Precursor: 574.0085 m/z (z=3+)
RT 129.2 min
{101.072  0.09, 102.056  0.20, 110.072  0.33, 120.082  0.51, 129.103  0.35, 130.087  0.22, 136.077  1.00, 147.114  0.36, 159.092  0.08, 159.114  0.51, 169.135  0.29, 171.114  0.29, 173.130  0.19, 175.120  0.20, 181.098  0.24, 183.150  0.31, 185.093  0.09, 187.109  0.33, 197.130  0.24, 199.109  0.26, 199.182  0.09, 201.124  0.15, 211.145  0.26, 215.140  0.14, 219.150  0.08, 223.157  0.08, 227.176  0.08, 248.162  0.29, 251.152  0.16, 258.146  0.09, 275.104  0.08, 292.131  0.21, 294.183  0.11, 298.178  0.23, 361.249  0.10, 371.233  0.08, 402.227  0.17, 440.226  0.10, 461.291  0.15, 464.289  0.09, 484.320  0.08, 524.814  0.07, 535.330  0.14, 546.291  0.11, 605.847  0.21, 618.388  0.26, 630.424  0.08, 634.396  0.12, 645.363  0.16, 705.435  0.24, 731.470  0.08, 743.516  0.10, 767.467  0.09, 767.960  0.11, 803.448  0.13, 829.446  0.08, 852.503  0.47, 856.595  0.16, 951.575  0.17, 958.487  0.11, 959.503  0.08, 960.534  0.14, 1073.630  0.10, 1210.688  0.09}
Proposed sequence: VSPLIHLNDIGSLLTK
Reliability: 99%
Also possible: none
Modifications: none
Theoretical neutral mass: 1718.9931 Da
Precursor mass error: +6.2 ppm
Backbone bonds with an ion: 9 of 15
Source protein: Methyltransferase type 11 domain-containing protein (CAALFM_C301120WA, Q5A9X0)
Residues the ladder does not order: V1-S2, P3-I5, N8-D9, G11-L13
Fragment assignments: y1 = 147.114; y2 = 248.162; y3 = 361.249; y6 = 618.388; y7 = 731.470; y9 = 960.534; y10 = 1073.630; y11 = 1210.688; y11^2 = 605.847; y14^2 = 767.467; b2 = 187.109; y1-18 = 129.103; y1-17 = 130.087; a2 = 159.114; internal-IGS = 258.146; internal-SPL = 298.178; internal-IGSL = 371.233; internal-PLIH = 461.291; imm. H = 110.072

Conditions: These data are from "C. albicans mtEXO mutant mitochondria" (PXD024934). The specimen is from Candida albicans. The sample: material: isolated mitochondria; extract: FASP trypsin digest. Peptides were produced with trypsin as the protease. Recorded with HCD fragmentation (instrument: LTQ Orbitrap Elite).